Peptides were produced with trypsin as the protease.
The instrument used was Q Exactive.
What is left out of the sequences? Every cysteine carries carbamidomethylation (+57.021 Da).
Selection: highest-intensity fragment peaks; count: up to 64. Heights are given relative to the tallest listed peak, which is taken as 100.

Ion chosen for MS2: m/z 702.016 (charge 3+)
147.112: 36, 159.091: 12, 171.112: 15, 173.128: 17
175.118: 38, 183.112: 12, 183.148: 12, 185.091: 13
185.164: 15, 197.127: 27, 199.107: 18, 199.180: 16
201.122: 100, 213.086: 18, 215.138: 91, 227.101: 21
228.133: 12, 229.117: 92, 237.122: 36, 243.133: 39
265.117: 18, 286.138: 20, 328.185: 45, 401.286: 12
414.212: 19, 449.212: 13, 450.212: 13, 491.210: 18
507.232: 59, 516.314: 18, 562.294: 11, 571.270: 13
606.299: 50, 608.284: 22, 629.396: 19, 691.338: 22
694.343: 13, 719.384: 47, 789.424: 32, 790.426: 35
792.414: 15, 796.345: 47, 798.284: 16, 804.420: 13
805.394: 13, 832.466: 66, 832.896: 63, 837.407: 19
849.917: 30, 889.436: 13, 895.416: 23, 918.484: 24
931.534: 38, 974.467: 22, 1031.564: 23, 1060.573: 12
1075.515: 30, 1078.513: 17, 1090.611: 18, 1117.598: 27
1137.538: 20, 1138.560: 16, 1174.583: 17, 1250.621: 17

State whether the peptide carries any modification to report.
No modification to report.

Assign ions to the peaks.
147.112 y1 +K; 608.284 y6; 796.345 y8 +GM; 895.416 y9 +V; 1137.538 y11 +EI; 1250.621 y12 +L; 694.343 y13++ +H; 849.917 y16++ +PDV; 243.133 b2 +EL; 1078.513 b9-H2O; 215.138 a2; 449.212 internal PDVH; 562.294 internal PDVHL; 691.338 internal PDVHLE

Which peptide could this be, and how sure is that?
#1 ELYPDVHLEIVGMSTTGDK	almost certain

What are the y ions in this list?
y1, y6, y8, y9, y11, y12, y13 and y16.

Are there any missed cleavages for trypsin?
No site was missed.